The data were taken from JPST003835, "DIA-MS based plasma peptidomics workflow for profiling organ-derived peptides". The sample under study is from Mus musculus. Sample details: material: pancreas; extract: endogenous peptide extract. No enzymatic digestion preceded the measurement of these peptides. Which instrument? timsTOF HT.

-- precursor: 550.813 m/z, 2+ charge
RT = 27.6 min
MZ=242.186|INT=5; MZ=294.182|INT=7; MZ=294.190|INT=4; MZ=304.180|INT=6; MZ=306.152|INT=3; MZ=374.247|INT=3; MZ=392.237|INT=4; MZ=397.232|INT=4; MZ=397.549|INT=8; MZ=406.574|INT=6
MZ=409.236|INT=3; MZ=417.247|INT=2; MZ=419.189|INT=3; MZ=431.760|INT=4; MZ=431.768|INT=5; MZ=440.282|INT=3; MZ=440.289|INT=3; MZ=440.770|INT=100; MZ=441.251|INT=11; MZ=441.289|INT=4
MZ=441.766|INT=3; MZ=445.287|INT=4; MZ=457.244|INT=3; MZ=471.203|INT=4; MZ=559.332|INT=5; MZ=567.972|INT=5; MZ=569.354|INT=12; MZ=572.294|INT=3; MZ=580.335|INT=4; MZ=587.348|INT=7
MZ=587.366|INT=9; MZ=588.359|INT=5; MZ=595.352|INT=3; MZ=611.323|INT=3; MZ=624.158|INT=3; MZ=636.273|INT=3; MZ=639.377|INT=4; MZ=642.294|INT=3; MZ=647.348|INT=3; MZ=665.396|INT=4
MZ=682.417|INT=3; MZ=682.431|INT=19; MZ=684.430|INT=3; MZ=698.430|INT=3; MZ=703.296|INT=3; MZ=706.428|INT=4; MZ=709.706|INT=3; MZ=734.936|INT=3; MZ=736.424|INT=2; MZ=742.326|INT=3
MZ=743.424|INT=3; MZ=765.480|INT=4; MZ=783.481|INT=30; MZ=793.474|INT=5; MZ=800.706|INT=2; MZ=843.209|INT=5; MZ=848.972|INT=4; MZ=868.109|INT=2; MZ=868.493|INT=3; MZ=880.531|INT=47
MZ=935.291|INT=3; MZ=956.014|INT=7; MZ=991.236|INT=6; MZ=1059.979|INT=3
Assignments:
242.19 internal-IK
294.18 y(2)
419.19 b(4)
431.76 y(7)-18^2
440.29 internal-PTIK
440.77 y(7)^2
441.25 y(3)
682.43 y(5)
783.48 y(6)
880.53 y(7)
Leading candidate: GYPTIKFFK
Reliability: highly likely
Other candidates: GYPTLKFFK, less likely
I/L variants: identical fragment masses.
Modified residues: none | Molecular formula: C56H81N11O12 | Explained intensity: 51% | Bonds covered: 5 of 8 | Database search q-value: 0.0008 | Precursor neutral mass: 1099.611 Da